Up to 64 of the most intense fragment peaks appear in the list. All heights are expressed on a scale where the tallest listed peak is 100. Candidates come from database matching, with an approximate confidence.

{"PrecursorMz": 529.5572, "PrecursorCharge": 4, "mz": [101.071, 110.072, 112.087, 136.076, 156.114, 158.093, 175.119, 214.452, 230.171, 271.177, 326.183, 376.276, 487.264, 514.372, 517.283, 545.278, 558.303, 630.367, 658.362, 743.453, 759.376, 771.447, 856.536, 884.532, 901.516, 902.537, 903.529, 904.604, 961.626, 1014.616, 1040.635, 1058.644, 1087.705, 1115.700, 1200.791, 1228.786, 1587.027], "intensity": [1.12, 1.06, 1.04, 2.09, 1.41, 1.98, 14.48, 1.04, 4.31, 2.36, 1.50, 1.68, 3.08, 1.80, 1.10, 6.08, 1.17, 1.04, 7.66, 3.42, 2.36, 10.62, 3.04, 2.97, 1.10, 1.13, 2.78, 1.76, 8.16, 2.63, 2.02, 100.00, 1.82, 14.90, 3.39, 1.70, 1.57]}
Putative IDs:
1. [TMT6plex]-VK[TMT6plex]AFGPGLQGGSAGSPAR 0.90
Modified residues: a TMT 6/10/11-plex tag on the N-terminus and a TMT 6/10/11-plex tag on K2
Molecular formula: C88[13C]8H157N25[15N]2O26
Mass error: -0.2 ppm
Intensity explained: 28%
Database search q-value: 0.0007
Organism: Homo sapiens
Identified fragments: Q immonium at 101.071, R-NH3 immonium at 112.087, y(1)-NH3 at 158.093, y(1) at 175.119, intact tag at 230.171, y(3)-NH3 at 326.183, y(5) at 487.264, y(6) at 558.303, y(9) at 759.376, b(4) at 904.604, b(5) at 961.626, a(7) at 1087.705, b(7) at 1115.700, a(8) at 1200.791, b(8) at 1228.786

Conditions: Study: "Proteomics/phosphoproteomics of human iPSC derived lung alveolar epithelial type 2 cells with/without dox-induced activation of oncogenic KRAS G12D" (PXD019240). The sample comes from Homo sapiens. The sample: strain: iPSC line with NKX2-1 GFP and SFTPC tdTomato reporters; material: iPSC-derived alveolar epithelial type 2 cells; genotype: doxycycline-inducible KRAS G12D in AAVS1; extract: whole proteome; tmt mix: doxycycline vs vehicle. Peptides were produced with trypsin as the protease. Data were collected on Q Exactive HF-X. Note that fragments of known charge are reported as if singly charged.